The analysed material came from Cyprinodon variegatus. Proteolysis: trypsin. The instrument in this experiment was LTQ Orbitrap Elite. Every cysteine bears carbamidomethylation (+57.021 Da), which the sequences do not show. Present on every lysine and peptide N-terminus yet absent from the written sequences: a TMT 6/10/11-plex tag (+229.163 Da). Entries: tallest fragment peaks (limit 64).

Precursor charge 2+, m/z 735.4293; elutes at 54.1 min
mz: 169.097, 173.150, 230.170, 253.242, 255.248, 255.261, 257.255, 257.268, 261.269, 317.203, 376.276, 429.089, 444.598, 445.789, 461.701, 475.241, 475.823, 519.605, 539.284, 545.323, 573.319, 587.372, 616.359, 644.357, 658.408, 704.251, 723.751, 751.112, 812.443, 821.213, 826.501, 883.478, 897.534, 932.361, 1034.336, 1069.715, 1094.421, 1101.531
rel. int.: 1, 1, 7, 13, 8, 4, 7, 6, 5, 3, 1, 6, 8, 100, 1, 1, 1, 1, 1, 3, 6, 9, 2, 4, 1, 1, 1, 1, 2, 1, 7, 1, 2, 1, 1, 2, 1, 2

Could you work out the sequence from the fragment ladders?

The neutral mass is 1468.844 Da for the 2+ precursor at m/z 735.4293.

In the y series, reading runs from the C-terminus and begins at water plus a proton (19.018):
y1 376.276: +357.258 = K(+229.16)
y3 587.372: +211.096 = perhaps N + P (order unknown)
y4 658.408: +71.036 = A
y6 826.501: +168.093 = perhaps A + P (order unknown)
y7 897.534: +71.033 = A
Difference between MH+ and the last y ion: 572.32 = an open gap

b-ion series, N-terminus onward, starting at 1.007 (a proton):
b1 317.203: +316.196 = S with the terminal +229.16
b3 573.319: +256.116 = a gap consistent with Q + Q
b4 644.357: +71.038 = A
b6 812.443: +168.086 = perhaps A + P (order unknown)
b7 883.478: +71.035 = A
Step from the final b ion to the whole peptide (MH+ - H2O): 568.36 = an open gap

Together the steps give S<256.116>A<168.086>A<211.096>K, with each open stretch written as its mass.

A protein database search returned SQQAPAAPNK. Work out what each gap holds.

QQ weighs 256.117, for the gap of 256.116.
PA weighs 168.090, for the gap of 168.086.
PN weighs 211.096, for the gap of 211.096.
Calculated mass 1468.840 Da; observed 1468.844 Da.

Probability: 99%
Explained peaks:
230.170,whole tag
317.203,b1
376.276,y1
545.323,a3
573.319,b3
587.372,y3
616.359,a4
644.357,b4
658.408,y4
812.443,b6
826.501,y6
883.478,b7
897.534,y7